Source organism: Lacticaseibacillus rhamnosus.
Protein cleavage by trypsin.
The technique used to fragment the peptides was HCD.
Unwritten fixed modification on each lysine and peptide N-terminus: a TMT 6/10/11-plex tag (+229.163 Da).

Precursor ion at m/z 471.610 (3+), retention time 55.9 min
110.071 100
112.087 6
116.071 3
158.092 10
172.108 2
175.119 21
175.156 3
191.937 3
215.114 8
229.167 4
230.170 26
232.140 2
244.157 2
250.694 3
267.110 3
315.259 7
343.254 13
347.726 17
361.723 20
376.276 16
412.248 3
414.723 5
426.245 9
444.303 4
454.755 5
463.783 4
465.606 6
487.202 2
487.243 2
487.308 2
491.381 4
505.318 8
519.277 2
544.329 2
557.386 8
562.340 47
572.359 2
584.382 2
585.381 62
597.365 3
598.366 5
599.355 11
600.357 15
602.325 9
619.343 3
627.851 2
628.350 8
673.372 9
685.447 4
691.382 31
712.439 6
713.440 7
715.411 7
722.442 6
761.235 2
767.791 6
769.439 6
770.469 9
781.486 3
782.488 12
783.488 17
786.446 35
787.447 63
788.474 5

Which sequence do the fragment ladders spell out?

The precursor appears at m/z 471.610 with charge 3+; its neutral mass is 1411.808 Da.

The y ladder begins at 19.018 (water plus a proton) and is read from the C-terminus:
y1 376.276: +357.258 = K(+229.16)
y2 505.318: +129.042 = E
y3 562.340: +57.022 = G
y4 691.382: +129.042 = E
Spacing between the final y ion and MH+: 721.43 = a gap (residues unknown)

b ladder (N-terminus first), start = proton (1.007):
b1 343.254: +342.247 = L/I with the terminal +229.16
b3 585.381: +242.127 = a gap that may be E + L/I (this step gives no order)
b4 722.442: +137.061 = H

From these steps alone: L[242.127]HEGEK. L is written for L/I.

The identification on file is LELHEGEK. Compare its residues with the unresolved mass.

EL weighs 242.127, for the gap of 242.127.
Calculated mass 1411.808 Da; observed 1411.808 Da.

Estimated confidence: very high, 99%
Labelled peaks: 110.071 -> H immonium; 230.170 -> whole tag; 244.157 -> y2-H2O^2; 267.110 -> internal-HE; 315.259 -> a1; 343.254 -> b1; 361.723 -> b4^2; 376.276 -> y1; 414.723 -> y5^2; 426.245 -> b5^2; 444.303 -> a2; 454.755 -> b6^2; 465.606 -> precursor-H2O^3; 487.308 -> y2-H2O; 505.318 -> y2; 519.277 -> b7^2; 544.329 -> y3-H2O; 557.386 -> a3; 562.340 -> y3; 585.381 -> b3; 673.372 -> y4-H2O; 691.382 -> y4; 722.442 -> b4